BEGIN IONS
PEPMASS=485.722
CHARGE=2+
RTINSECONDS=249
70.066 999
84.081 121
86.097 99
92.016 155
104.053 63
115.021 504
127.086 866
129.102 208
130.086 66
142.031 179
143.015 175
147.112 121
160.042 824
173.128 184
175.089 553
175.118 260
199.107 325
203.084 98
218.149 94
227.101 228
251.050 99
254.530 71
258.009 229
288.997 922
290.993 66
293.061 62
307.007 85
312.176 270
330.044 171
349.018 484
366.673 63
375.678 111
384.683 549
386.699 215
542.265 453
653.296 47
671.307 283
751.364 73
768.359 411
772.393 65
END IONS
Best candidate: AMPETEHR (prob. 0.99)
PTMs: none
Elemental formula: C39H63N13O14S
Calculated monoisotopic mass: 969.4338 Da
Share of listed intensity explained: 38%
Backbone bonds with an ion: 5 of 7
Protein's organism: Nitrospira moscoviensis
Neutral mass: 969.429 Da
Stretches of unproven order: A1-M2, T5-E6
Interpreted peaks: {"y1+": 175.118, "y2+": 312.176, "y4+": 542.265, "y5+": 671.307, "y6+": 768.359, "y6++": 384.683, "b2+": 203.084, "y5-H2O+": 653.296, "y6-H2O++": 375.678, "a2+": 175.089, "imm P": 70.066, "imm M": 104.053}

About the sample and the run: Derived from Nitrospira moscoviensis. Digested with trypsin. Mass spectrometer: Q Exactive.